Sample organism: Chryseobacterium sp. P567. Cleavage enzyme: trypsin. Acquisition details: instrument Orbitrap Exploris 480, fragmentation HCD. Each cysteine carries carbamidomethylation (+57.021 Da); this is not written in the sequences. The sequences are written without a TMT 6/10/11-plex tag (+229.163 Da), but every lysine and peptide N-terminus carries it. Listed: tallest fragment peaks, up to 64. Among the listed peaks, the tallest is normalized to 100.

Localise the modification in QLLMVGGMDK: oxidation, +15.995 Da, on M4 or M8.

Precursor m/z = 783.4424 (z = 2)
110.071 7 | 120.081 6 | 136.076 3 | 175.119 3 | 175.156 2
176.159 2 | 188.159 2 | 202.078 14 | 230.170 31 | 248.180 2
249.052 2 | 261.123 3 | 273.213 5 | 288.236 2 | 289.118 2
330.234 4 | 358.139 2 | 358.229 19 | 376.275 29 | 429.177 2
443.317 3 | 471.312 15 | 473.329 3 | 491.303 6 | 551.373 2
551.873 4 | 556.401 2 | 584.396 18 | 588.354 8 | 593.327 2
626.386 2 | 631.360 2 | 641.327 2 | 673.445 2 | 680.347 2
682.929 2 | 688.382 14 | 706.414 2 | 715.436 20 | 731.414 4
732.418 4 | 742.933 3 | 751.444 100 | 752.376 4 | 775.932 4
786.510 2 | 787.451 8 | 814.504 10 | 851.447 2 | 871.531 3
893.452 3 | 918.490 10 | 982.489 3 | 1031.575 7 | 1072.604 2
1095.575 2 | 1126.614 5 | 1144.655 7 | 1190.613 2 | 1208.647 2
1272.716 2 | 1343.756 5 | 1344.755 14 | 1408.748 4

b(4) at 715.436, y(5) at 752.376 and b(5) at 814.504 can be matched with the modification on M8, but not with it on M4. The site is M8, that is, QLLMVGGM[+15.9949]DK.

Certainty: 0.99
Peak identities:
230.170: cleaved tag
330.234: a(1)
358.229: b(1)
376.275: y(1)
443.317: a(2)
471.312: b(2)
491.303: y(2)
556.401: a(3)
584.396: b(3)
631.360: y(4)-CH4SO
688.382: y(5)-CH4SO
715.436: b(4)
751.444: prec-CH4SO++
752.376: y(5)
786.510: a(5)
787.451: y(6)-CH4SO
814.504: b(5)
851.447: y(6)
871.531: b(6)
918.490: y(7)-CH4SO
982.489: y(7)
1031.575: y(8)-CH4SO
1095.575: y(8)
1126.614: b(9)-CH4SO
1144.655: y(9)-CH4SO
1190.613: b(9)
1208.647: y(9)